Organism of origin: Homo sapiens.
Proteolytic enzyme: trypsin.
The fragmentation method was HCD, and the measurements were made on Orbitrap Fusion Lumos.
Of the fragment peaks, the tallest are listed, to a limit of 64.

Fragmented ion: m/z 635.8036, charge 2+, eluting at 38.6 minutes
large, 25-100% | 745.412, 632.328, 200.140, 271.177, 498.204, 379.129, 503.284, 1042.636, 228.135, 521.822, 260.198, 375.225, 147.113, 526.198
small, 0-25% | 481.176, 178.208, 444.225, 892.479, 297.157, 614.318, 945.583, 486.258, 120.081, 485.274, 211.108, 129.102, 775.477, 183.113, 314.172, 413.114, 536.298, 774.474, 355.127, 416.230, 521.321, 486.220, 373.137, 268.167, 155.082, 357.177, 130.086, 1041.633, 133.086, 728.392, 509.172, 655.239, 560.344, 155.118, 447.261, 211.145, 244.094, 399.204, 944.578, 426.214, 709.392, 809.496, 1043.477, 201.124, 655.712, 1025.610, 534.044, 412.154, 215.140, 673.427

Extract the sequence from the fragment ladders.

A precursor at m/z 635.8036 with charge 2+ means a neutral mass of 1269.593 Da.

y ions, from the C-terminus, starting at water plus a proton (19.018):
y1 147.113: +128.095 = K
y2 260.198: +113.085 = L/I
y3 375.225: +115.027 = D
y4 503.284: +128.059 = Q
y5 632.328: +129.044 = E
y6 745.412: +113.084 = L/I
y7 892.479: +147.067 = F
y8 1043.477: +150.998 = C(+47.98)
Remainder from the last y ion to MH+: 227.12 = a gap that fits A + R, or L/I + N, or Q + V (order open)

Starting from a proton (1.007), the b series reads from the N-terminus:
b2 228.135: +227.128 = a gap that fits A + R, or L/I + N, or Q + V (order open)
b3 379.129: +150.994 = C(+47.98)
b4 526.198: +147.069 = F

Together the steps give <gap 227.128>C[+47.9847]FLEQDLK, with each open stretch written as its mass. Leu and Ile weigh the same, so both are written L.

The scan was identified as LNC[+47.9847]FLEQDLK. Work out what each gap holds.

The gap of 227.128 is LN, calculated 227.127.
Its calculated mass is 1269.591 Da, and the precursor gives 1269.593.

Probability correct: 90%
Annotated peaks: y6 745.412; y5 632.328; a2 200.140; a4 498.204; b3 379.129; y4 503.284; b2 228.135; y2 260.198; y3 375.225; y1 147.113; b4 526.198; y7 892.479; y5-H2O 614.318; y4-NH3 486.258; immonium F 120.081; y4-H2O 485.274; b2-NH3 211.108; y1-H2O 129.102; NC[+47.9847]F internal 413.114; EQD-H2O internal 355.127; LEQD internal 486.220; EQD internal 373.137; QDL internal 357.177; y1-NH3 130.086; y6-NH3 728.392; b4-NH3 509.172; QD internal 244.094; y8 1043.477; C[+47.9847]FL internal 412.154